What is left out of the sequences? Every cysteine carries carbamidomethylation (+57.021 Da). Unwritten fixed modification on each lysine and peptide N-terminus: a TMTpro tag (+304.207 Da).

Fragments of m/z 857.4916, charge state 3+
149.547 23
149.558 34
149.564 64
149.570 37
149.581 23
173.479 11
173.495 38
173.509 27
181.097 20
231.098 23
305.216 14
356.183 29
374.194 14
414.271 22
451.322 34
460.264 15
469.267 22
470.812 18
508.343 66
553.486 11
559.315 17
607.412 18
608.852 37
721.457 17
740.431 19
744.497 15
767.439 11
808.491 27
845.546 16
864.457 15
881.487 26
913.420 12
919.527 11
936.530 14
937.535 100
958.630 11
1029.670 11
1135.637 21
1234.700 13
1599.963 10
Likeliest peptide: VLGFSEPTVVTAALNCVGK
How sure: confident
Also possible: none in contention
Molecular formula: C103[13C]14H194N24[15N]4O33S; Monoisotopic mass: 2569.4435 Da; Mass error: +3.7 ppm; Share of listed intensity explained: 39%; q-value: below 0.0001; Organism: Mus musculus; Neutral mass: 2569.453 Da; Residues the ladder does not order: V1-F4, P7-T8, V10-L14
Marked peaks: 451.322 -> y1; 508.343 -> y2; 607.412 -> y3; 767.439 -> y4; 881.487 -> y5; 721.457 -> b4; 808.491 -> b5; 937.535 -> b6; 1135.637 -> b8; 1234.700 -> b9; 864.457 -> y5-NH3; 919.527 -> b6-H2O; 305.216 -> cleaved tag

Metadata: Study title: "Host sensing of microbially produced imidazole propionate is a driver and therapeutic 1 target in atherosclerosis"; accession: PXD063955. The analysed material came from Mus musculus. Digestion protease: trypsin. Spectra were recorded on Orbitrap Fusion using HCD fragmentation.